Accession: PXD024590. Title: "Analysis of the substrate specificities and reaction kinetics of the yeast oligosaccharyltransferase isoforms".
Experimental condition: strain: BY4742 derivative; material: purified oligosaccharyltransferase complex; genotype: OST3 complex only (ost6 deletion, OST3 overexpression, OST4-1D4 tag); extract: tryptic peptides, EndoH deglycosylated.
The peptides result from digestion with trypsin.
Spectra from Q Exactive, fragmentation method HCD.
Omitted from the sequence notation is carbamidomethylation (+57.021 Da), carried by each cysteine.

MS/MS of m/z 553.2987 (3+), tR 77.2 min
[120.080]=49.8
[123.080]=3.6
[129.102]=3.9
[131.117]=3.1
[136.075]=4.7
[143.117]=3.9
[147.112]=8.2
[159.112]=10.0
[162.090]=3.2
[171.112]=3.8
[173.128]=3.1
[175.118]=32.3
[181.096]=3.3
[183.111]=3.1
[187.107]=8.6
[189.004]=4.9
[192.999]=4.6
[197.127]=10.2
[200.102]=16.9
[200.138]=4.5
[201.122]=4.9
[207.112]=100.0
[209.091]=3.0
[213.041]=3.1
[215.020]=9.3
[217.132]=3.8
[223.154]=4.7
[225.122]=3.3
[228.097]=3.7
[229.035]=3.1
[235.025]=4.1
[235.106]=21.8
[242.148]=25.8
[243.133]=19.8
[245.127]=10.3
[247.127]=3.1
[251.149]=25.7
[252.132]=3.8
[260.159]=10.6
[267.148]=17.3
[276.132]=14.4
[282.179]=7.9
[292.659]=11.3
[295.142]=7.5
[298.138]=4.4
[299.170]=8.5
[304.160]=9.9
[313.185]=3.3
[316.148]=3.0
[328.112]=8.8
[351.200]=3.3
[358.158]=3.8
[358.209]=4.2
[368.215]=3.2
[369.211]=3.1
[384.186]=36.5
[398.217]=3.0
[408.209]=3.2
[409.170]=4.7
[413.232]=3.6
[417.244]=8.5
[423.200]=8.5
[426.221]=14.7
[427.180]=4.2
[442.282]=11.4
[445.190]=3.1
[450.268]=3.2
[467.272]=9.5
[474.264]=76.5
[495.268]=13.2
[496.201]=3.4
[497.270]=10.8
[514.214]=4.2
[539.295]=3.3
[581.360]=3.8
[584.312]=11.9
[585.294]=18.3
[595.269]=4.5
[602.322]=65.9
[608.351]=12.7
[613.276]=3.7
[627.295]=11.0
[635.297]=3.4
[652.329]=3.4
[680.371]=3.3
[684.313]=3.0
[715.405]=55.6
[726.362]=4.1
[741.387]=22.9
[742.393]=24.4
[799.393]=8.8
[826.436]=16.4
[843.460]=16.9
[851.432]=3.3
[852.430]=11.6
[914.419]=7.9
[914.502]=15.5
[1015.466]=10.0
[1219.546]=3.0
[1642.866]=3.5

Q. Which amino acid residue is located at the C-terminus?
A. Arginine, written R.

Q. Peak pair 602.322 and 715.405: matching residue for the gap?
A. Gap of 113.083 observed, consistent with residue mass 113.084 for leucine or isoleucine (L/I).

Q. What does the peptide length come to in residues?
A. 15 residues long.

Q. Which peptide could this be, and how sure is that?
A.
- ISVEESVAQLQGLER [0.99]

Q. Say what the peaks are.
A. 173.128: a(2) | 175.118: y(1) | 183.111: b(2)-H2O | 201.122: b(2) | 282.179: b(3)-H2O | 292.659: y(5)-H2O(2+) | 298.138: internal SVE-H2O | 299.170: internal VAQ | 304.160: y(2) | 313.185: internal AQL | 316.148: internal SVE | 358.158: internal VEE | 358.209: y(6)(2+) | 413.232: y(7)-H2O(2+) | 417.244: y(3) | 445.190: internal SVEE | 474.264: y(4) | 584.312: y(5)-H2O | 585.294: y(5)-NH3 | 602.322: y(5) | 627.295: b(6)-H2O | 715.405: y(6) | 726.362: b(7)-H2O | 826.436: y(7)-NH3 | 843.460: y(7) | 914.502: y(8)